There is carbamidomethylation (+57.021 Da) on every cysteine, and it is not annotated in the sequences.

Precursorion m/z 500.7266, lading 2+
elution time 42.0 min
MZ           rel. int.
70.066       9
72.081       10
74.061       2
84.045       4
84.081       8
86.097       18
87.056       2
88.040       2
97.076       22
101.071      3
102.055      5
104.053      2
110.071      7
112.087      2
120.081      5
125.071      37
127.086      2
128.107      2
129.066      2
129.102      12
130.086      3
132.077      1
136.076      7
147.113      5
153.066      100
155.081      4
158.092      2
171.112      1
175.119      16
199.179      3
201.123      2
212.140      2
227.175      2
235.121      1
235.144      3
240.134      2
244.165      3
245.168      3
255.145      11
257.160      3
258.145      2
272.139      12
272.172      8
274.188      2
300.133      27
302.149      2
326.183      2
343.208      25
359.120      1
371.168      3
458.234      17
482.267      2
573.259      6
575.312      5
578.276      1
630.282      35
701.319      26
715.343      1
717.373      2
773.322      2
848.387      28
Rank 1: [Acetyl]-AWAEYYR
Posterior probability: 0.65
Runners-up: none
Precursor neutral mass: 999.439 Da
Identified fragments: 84.045: Imm-E-H2O | 102.055: Imm-E | 112.087: Imm-R-NH3 | 136.076: Imm-Y | 158.092: y1-NH3 | 175.119: y1 | 272.139: a2 | 300.133: b2 | 371.168: b3 | 630.282: y4 | 701.319: y5

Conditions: Taxon: Mus musculus. Conditions of this sample: material: whole brain lysate immunoprecipitate; treatment: anti-Gαo IP, GTPγS; dose: 100 µM nucleotide; extract: gel plug in-gel tryptic digest. Protein cleavage by trypsin. Analysis was carried out on Q Exactive Plus.